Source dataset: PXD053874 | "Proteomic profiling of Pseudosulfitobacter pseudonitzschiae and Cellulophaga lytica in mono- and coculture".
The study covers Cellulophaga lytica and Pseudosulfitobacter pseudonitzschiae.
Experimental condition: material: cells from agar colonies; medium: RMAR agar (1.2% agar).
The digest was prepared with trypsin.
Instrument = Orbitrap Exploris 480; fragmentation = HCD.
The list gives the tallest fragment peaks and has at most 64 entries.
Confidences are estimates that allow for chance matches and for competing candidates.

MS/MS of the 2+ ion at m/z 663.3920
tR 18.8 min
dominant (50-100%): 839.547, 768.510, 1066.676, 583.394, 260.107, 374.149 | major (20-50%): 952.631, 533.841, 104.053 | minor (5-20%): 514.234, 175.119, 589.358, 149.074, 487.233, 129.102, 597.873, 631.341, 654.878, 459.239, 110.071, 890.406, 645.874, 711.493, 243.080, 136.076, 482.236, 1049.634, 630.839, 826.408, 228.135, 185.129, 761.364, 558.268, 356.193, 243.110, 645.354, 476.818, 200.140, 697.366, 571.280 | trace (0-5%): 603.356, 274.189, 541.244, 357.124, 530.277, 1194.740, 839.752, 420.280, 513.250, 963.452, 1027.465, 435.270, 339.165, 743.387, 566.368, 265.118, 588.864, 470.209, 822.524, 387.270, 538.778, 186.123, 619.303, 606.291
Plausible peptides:
1) MQNLAGKPVIVR - confident, 99%
Mods: none
Chemical formula: C58H104N18O15S
Calculated mass: 1324.7649 Da
Precursor error: +3.4 ppm
Species: Cellulophaga lytica
Precursor neutral mass: 1324.769 Da
Order not shown by the fragments: P8-V9
Peak labels: imm(M) = 104.05; y(1) = 175.12; int LA = 185.13; int GK = 186.12; int NL-CO = 200.14; int NL = 228.14; b(2)-NH3 = 243.08; int QN = 243.11; b(2) = 260.11; y(2) = 274.19; int QNL = 356.19; b(3)-NH3 = 357.12; b(3) = 374.15; y(3) = 387.27; y(8)++ = 420.28; a(4) = 459.24; b(4)-NH3 = 470.21; y(9)++ = 476.82; b(4) = 487.23; a(5) = 530.28; y(10)++ = 533.84; b(5)-NH3 = 541.24; b(5) = 558.27; y(5)-NH3 = 566.37; y(5) = 583.39; y(11)-NH3++ = 589.36; y(11)++ = 597.87; prec-NH3++ = 654.88; y(6) = 711.49; b(7) = 743.39; y(7) = 768.51; y(8)-NH3 = 822.52; y(8) = 839.55; y(9) = 952.63; y(10) = 1066.68; y(11) = 1194.74